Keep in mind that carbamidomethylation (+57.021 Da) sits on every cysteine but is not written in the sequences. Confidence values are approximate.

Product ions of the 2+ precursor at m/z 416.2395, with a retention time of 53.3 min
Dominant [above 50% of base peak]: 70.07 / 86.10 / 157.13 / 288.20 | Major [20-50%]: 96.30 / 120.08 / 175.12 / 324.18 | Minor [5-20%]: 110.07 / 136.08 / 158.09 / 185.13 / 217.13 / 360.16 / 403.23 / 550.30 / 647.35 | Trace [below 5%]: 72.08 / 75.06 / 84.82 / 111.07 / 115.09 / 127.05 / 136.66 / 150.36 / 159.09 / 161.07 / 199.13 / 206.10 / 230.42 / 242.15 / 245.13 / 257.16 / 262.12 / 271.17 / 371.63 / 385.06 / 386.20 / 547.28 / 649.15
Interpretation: ALPFDLR
Probability: 99%
Chemical formula: C39H62N10O10
Precursor error: -0.7 ppm
Intensity explained: 83%
Bond coverage: 5 of 6
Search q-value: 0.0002
Species: Escherichia coli
Observed mass: 830.464 Da
Annotated peaks: 175.12: y1 | 288.20: y2 | 403.23: y3 | 550.30: y4 | 647.35: y5 | 324.18: y5++ | 185.13: b2 | 158.09: y1-NH3 | 271.17: y2-NH3 | 386.20: y3-NH3 | 157.13: a2 | 217.13: int. PF-CO | 245.13: int. PF | 360.16: int. PFD | 70.07: imm. P | 86.10: imm. L/I | 120.08: imm. F

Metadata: Sample: Escherichia coli. Peptides were produced with trypsin as the protease. The spectra come from Q Exactive, and fragmentation was by HCD.